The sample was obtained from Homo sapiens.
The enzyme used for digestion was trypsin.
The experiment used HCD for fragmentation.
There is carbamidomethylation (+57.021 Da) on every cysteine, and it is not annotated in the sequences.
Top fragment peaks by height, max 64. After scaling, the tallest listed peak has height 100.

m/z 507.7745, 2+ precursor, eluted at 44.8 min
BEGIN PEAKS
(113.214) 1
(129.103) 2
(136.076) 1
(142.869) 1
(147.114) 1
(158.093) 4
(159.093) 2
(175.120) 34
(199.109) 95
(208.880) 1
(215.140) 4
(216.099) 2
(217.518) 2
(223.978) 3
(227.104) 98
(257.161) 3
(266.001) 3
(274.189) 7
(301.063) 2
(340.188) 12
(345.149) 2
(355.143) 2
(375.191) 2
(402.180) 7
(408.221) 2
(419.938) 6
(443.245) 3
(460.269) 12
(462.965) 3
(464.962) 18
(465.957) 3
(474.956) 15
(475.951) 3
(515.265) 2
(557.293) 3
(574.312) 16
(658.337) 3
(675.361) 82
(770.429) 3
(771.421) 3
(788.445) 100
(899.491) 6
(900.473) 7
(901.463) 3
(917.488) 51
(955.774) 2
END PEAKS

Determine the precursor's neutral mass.
The expression (m/z − 1.00728) × 2 evaluates to 1013.534 Da.

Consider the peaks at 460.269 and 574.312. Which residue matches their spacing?
The spacing comes out at 114.043. That corresponds to asparagine (N), residue mass 114.043.

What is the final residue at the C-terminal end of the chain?
R (arginine).

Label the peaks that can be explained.
158.093 y_1-NH3, 159.093 immonium W, 175.120 y_1, 199.109 a_2, 215.140 int. IT, 216.099 int. TN, 227.104 b_2, 257.161 y_2-NH3, 274.189 y_2, 340.188 b_3, 402.180 int. TNW, 443.245 y_3-NH3, 460.269 y_3, 515.265 int. ITNW, 574.312 y_4, 658.337 y_5-NH3, 675.361 y_5, 770.429 y_6-H2O, 771.421 y_6-NH3, 788.445 y_6, 917.488 y_7

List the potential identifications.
{"PEITNWVR": "99%"}